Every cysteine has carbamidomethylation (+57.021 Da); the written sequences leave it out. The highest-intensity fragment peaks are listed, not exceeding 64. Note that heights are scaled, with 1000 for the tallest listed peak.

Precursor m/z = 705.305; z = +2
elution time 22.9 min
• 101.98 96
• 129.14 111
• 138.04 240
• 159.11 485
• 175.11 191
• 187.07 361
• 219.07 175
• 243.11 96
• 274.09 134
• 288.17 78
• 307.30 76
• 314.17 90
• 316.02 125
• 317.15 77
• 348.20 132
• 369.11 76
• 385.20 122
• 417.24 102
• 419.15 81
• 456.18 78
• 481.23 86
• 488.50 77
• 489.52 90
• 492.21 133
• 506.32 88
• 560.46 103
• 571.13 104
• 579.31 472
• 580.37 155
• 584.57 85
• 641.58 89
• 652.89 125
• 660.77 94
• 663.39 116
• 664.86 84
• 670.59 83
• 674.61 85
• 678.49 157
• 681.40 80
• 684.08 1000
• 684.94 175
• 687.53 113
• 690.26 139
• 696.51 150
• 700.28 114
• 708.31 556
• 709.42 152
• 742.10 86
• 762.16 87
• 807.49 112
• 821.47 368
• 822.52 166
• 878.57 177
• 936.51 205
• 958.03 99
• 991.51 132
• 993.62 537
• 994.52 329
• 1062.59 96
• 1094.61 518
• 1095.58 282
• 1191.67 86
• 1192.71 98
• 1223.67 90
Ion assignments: 175.11 y1, 492.21 y4, 579.31 y5, 708.31 y6, 821.47 y7, 936.51 y8, 993.62 y9, 1094.61 y10, 1223.67 y11, 187.07 b2, 316.02 b3, 417.24 b4, 488.50 y9-H2O++, 456.18 b5-H2O, 159.11 a2, 288.17 a3, 696.51 prec-H2O++, 580.37 y5 isotope, 709.42 y6 isotope, 822.52 y7 isotope, 994.52 y9 isotope, 1095.58 y10 isotope
Best candidate: DAETGDLESSTER
Certainty: 99%
Elemental formula: C54H88N16O28 | Monoisotopic mass: 1408.5954 Da | Share of listed intensity explained: 51% | Observed mass: 1408.595 Da | Order not fixed by the main ion series: D1-A2, S10-E12

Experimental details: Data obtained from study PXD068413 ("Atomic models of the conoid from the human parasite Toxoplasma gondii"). In terms of species, the sample is from Toxoplasma gondii. The protease here was trypsin. Data were collected on Orbitrap Eclipse. Fragment tolerance: 0.5 m/z.